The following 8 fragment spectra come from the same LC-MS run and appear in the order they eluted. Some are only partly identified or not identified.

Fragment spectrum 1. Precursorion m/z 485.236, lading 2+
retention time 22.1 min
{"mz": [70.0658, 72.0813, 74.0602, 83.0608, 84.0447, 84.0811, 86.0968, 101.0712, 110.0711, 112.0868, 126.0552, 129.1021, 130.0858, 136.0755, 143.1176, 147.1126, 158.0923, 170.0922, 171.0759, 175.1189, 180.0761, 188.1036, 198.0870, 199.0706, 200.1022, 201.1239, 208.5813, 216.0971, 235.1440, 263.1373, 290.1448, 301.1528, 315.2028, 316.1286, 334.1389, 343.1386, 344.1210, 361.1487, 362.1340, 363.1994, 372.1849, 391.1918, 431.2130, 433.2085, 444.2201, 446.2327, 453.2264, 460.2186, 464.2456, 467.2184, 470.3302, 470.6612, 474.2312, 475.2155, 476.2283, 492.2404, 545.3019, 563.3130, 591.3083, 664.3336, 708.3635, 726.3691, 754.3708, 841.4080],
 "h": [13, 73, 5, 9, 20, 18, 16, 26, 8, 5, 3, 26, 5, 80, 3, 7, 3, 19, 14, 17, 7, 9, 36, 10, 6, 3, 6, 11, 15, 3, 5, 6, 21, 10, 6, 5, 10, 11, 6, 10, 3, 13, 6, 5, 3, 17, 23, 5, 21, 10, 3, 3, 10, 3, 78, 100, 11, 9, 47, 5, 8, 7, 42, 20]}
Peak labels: no assignments
Call: no confident match
Observed mass: 968.457 Da

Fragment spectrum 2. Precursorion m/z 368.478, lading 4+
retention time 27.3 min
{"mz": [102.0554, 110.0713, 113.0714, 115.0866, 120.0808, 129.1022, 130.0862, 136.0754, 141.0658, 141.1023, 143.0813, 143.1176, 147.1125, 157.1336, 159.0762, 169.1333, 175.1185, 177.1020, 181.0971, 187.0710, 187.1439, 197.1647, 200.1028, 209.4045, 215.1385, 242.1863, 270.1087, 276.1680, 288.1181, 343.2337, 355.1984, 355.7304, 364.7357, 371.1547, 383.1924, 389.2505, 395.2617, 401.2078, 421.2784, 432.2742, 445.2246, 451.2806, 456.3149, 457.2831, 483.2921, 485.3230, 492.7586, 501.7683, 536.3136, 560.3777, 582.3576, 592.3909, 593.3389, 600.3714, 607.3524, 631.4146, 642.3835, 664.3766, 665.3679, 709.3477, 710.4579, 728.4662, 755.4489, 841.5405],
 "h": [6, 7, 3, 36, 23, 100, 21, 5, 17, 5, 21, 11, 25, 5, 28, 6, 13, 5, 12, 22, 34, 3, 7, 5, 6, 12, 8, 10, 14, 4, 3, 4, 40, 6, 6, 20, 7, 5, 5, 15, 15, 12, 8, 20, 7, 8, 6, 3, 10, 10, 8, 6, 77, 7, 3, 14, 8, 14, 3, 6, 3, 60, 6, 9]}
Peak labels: 102.0554 [E immonium]; 129.1022 [y1-18]; 130.0862 [y1-17]; 141.0658 [b2-18]; 147.1125 [y1]; 159.0762 [b2]; 270.1087 [b3-18]; 288.1181 [b3]; 343.2337 [int. TIK]; 355.7304 [y7-18^2+]; 364.7357 [y7^2+]; 371.1547 [b4-18]; 395.2617 [y11^3+]; 421.2784 [y8^2+]; 456.3149 [int. TIKI]; 457.2831 [y13^3+]; 483.2921 [int. PAAK[+14.0157]T]; 485.3230 [y9^2+]; 560.3777 [y5]; 582.3576 [int. PAAK[+14.0157]TV]; 592.3909 [y11^2+]; 631.4146 [y6]; 710.4579 [y7-18]; 728.4662 [y7]; 841.5405 [y8]
Call: TGETIKIPAAK[+14.0157]TVK
Est. probability: 65%
Other contenders: something else, 35%
Observed mass: 1469.883 Da

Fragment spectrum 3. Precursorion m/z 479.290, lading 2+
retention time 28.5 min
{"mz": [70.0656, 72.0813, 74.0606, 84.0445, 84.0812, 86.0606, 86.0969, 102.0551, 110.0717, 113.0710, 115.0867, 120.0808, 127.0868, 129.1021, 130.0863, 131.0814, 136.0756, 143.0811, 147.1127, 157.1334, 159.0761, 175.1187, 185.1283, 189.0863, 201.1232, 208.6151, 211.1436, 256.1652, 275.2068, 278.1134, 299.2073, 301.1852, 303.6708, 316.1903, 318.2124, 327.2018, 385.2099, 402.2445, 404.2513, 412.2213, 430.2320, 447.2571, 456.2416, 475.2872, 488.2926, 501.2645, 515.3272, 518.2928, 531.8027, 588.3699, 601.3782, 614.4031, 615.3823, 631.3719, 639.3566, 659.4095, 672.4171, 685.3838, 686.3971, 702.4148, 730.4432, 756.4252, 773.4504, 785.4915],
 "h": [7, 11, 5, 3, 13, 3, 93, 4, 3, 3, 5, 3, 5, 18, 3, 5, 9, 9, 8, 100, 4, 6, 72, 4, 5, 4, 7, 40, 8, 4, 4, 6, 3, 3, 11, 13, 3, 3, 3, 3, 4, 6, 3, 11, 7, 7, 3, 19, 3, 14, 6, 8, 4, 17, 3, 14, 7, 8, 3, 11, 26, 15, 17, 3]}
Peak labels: 84.0445 [E-18 immonium]; 84.0812 [K-17 immonium]; 86.0969 [L/I immonium]; 102.0551 [E immonium]; 115.0867 [int. AA-28]; 129.1021 [y1-18]; 130.0863 [y1-17]; 143.0811 [int. AA]; 147.1127 [y1]; 157.1334 [a2]; 185.1283 [b2]; 256.1652 [b3]; 299.2073 [a4]; 301.1852 [y2-17]; 316.1903 [y5^2+]; 318.2124 [y2]; 327.2018 [b4]; 385.2099 [int. ALAE]; 430.2320 [y3-17]; 447.2571 [y3]; 501.2645 [y4-17]; 518.2928 [y4]; 631.3719 [y5]; 685.3838 [y6-17]; 702.4148 [y6]; 756.4252 [y7-17]; 773.4504 [y7]
Call: ALAALAEK[+43.0058]K
Est. probability: 90%
Calculated mass: 956.5655 Da; Observed mass: 956.565 Da; Order taken from the database: A1-L2

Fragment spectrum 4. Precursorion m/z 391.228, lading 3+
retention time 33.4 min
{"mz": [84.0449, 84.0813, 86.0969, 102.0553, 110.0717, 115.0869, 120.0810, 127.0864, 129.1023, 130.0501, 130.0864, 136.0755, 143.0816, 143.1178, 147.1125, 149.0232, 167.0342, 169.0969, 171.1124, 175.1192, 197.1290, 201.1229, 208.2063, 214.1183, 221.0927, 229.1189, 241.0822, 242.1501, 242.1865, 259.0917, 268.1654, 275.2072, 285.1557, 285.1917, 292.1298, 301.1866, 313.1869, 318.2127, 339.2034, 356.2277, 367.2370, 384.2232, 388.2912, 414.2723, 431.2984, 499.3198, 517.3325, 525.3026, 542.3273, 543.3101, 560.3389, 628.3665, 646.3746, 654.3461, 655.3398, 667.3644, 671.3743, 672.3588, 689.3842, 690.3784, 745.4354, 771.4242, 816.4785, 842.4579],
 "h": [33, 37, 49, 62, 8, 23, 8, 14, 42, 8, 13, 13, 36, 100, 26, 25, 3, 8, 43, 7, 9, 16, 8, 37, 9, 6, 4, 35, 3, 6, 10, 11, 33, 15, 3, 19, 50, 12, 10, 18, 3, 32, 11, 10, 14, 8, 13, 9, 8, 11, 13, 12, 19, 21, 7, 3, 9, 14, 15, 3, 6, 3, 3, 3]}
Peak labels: 84.0449 [E-18 immonium]; 84.0813 [K-17 immonium]; 86.0969 [L/I immonium]; 102.0553 [E immonium]; 115.0869 [int. AA-28]; 129.1023 [y1-18]; 130.0864 [y1-17]; 143.0816 [int. AA]; 143.1178 [a2]; 147.1125 [y1]; 171.1124 [b2]; 201.1229 [int. VE-28]; 214.1183 [int. AAA]; 229.1189 [int. VE]; 241.0822 [int. EE-18]; 242.1501 [b3]; 259.0917 [int. EE]; 285.1917 [a4]; 301.1866 [y2-17]; 313.1869 [b4]; 318.2127 [y2]; 356.2277 [a5]; 384.2232 [b5]; 414.2723 [y3-17]; 431.2984 [y3]; 542.3273 [y4-18]; 543.3101 [y4-17]; 560.3389 [y4]; 671.3743 [y5-18]; 672.3588 [y5-17]; 689.3842 [y5]; 771.4242 [y6-17]; 842.4579 [y7-17]
Call: AVAAAVEELK[+43.0058]K
Est. probability: 90%
Calculated mass: 1170.6608 Da; Observed mass: 1170.662 Da; Order taken from the database: A1-V2

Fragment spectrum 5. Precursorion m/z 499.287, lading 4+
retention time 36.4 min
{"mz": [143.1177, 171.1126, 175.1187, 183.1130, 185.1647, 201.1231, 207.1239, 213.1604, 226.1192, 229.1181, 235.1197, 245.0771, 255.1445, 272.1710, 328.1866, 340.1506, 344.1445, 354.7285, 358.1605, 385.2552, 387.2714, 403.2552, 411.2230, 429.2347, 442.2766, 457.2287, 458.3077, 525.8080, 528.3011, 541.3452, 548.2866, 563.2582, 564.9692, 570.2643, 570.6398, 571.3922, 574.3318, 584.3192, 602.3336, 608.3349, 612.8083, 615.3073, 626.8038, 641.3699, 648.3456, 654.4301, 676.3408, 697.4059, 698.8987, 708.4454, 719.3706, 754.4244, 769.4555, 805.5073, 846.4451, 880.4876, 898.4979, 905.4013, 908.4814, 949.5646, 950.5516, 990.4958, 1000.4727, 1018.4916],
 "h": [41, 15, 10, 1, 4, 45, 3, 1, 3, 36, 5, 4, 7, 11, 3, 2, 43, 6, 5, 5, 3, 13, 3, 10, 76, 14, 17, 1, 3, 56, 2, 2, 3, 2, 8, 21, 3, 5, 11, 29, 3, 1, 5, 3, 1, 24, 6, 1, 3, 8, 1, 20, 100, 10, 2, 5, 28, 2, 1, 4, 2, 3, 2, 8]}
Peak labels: 143.1177 [a2]; 171.1126 [b2]; 175.1187 [y1]; 354.7285 [y6^2+]; 387.2714 [y3]; 403.2552 [y7^2+]; 458.3077 [y4]; 525.8080 [y10^2+]; 563.2582 [int. YRDQ]; 570.6398 [y15^3+]; 571.3922 [y5]; 574.3318 [y11^2+]; 608.3349 [y16^3+]; 708.4454 [y6]; 805.5073 [y7]; 846.4451 [b7]; 949.5646 [y9]
Call: AVLYRDQPTGSPHIALVR picked at isotope +1
Est. probability: 90%
Calculated mass: 1992.0905 Da; Observed mass: 1993.119 Da (M+1 peak); Order taken from the database: A1-V2, Y4-Q7, G10-S11, L16-V17

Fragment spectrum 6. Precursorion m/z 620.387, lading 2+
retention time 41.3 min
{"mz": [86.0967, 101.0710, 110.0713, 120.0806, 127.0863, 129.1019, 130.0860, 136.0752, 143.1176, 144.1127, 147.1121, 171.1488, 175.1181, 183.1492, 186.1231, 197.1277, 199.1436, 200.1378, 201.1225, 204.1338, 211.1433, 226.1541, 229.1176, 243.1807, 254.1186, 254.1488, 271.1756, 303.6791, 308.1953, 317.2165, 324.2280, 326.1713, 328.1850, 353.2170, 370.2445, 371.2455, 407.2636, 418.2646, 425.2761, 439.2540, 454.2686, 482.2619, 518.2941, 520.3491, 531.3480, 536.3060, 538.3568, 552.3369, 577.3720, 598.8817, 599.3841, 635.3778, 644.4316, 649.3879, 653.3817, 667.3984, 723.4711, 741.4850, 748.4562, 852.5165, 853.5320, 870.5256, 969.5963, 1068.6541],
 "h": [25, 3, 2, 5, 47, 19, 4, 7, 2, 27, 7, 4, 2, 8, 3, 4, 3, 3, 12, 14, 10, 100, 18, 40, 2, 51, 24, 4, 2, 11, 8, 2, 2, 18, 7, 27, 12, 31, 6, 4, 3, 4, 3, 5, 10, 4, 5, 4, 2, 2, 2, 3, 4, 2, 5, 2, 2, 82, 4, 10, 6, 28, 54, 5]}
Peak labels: 86.0967 [L/I immonium]; 129.1019 [y1-18]; 130.0860 [y1-17]; 144.1127 [a1]; 147.1121 [y1]; 171.1488 [int. VV-28]; 183.1492 [int. PL-28]; 186.1231 [y2-18]; 199.1436 [int. VV]; 201.1225 [int. VE-28]; 204.1338 [y2]; 211.1433 [int. PL]; 229.1176 [int. VE]; 243.1807 [a2]; 254.1488 [b2-17]; 271.1756 [b2]; 317.2165 [y3]; 324.2280 [int. PLI]; 326.1713 [int. VEP]; 328.1850 [int. VVE]; 353.2170 [b3-17]; 370.2445 [b3]; 371.2455 [y7^2+]; 418.2646 [y4]; 425.2761 [int. PLIT]; 439.2540 [int. VEPL]; 482.2619 [b4-17]; 531.3480 [y5]; 538.3568 [int. PLITL]; 644.4316 [y6]; 723.4711 [y7-18]; 741.4850 [y7]; 852.5165 [y8-18]; 870.5256 [y8]; 969.5963 [y9]; 1068.6541 [y10]
Call: K[+43.0058]VVEPLITLGK
Est. probability: 90%
Calculated mass: 1238.7598 Da; Observed mass: 1238.759 Da; Order taken from the database: none

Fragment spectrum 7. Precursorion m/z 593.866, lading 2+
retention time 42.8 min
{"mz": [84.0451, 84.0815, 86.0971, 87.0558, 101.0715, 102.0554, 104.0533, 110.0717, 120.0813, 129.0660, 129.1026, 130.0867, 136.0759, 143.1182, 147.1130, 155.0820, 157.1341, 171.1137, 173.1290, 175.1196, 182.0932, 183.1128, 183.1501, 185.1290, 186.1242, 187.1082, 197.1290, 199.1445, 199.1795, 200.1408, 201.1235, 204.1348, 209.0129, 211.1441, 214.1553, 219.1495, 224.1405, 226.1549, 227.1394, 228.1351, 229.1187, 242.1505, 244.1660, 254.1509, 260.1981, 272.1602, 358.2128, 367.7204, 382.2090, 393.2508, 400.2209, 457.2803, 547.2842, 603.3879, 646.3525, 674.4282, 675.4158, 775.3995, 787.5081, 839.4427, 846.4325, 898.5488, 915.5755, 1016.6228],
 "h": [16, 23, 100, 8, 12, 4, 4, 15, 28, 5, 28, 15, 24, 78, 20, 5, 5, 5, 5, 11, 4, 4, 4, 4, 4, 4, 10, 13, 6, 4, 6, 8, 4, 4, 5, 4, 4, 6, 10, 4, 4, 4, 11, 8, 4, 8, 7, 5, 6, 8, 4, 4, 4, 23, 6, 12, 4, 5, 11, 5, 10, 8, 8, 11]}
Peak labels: 84.0451 [Q-17 immonium]; 84.0815 [K-17 immonium]; 86.0971 [L/I immonium]; 101.0715 [Q immonium]; 120.0813 [F immonium]; 129.1026 [y1-18]; 130.0867 [y1-17]; 143.1182 [a1]; 147.1130 [y1]; 157.1341 [int. LA-28]; 171.1137 [b1]; 183.1501 [int. PI-28]; 185.1290 [int. LA]; 211.1441 [int. PI]; 214.1553 [int. QL-28]; 242.1505 [int. QL]; 244.1660 [a2]; 254.1509 [b2-18]; 272.1602 [b2]; 358.2128 [int. PIF]; 382.2090 [b3-18]; 393.2508 [y3]; 400.2209 [b3]; 457.2803 [int. PIFV]; 603.3879 [y5]; 674.4282 [y6]; 787.5081 [y7]; 898.5488 [y8-17]; 915.5755 [y8]; 1016.6228 [y9]
Call: [+57.0215]-LTQLAPIFVK
Est. probability: 85%
Other contenders: something else, 15%
Calculated mass: 1185.7121 Da; Observed mass: 1185.717 Da; Order taken from the database: P6-I7, F8-V9

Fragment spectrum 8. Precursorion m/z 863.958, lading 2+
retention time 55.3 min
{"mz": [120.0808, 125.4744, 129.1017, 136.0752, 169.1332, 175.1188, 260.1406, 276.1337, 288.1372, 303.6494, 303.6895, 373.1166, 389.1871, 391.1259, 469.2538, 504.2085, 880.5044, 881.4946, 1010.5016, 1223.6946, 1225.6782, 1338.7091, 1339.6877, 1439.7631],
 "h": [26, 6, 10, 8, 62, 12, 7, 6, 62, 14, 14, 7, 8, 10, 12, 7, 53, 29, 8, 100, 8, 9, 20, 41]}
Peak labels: 120.0808 [F immonium]; 129.1017 [a1]; 175.1188 [y1]; 260.1406 [a2]; 288.1372 [b2]; 389.1871 [b3]; 469.2538 [y3]; 504.2085 [b4]; 880.5044 [y7]; 1223.6946 [y10]; 1338.7091 [y11]; 1439.7631 [y12]
Call: [+43.0058]-IMTDPFVGQLIFFR
Est. probability: 25%
Other contenders: something else, 75%
Observed mass: 1725.901 Da

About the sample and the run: Sampled organism(s): Burkholderia sp. H5.7(2011). Sample details: strain: SRS-46; genome: SAMN08567954; material: cells; treatment: uranyl nitrate; dose: 1000 µM uranium; time: 1 day; medium: 4 M medium with 0.04% yeast extract. Proteolysis: trypsin. MS/MS acquired on Q Exactive.